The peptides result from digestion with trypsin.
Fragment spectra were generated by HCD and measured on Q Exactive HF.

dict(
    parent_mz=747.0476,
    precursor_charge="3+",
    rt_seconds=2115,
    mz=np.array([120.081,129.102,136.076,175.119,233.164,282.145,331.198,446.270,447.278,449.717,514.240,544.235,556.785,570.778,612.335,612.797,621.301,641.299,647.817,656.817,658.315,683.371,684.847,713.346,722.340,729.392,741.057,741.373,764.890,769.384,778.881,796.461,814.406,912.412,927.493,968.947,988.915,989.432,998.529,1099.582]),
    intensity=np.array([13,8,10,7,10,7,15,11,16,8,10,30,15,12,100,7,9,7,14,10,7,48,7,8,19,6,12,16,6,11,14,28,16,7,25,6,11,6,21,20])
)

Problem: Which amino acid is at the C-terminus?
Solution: It is lysine (K).

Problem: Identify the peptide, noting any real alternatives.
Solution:
#1 EREEPKEELTAMLAPPSPSK	99%

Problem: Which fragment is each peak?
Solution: 129.102 -> y1-H2O, 282.145 -> int. PPS, 331.198 -> y3, 449.717 -> b7²⁺, 514.240 -> b8²⁺, 544.235 -> b4, 570.778 -> b9²⁺, 612.335 -> y6, 612.797 -> b10-NH3²⁺, 621.301 -> b10²⁺, 641.299 -> b5, 647.817 -> b11-H2O²⁺, 656.817 -> b11²⁺, 683.371 -> y7, 713.346 -> b12-H2O²⁺, 722.340 -> b12²⁺, 741.057 -> precursor-H2O³⁺, 741.373 -> precursor-NH3³⁺, 769.384 -> b6, 778.881 -> b13²⁺, 796.461 -> y8, 814.406 -> b14²⁺, 927.493 -> y9, 998.529 -> y10, 1099.582 -> y11

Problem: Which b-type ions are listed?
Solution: b4, b5, b6, b7, b8, b9, b10, b11, b12, b13 and b14.

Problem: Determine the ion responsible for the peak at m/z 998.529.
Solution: Ion: y10. m/z: 998.529. Corresponds to the last 10 residues (AMLAPPSPSK), charge 1+.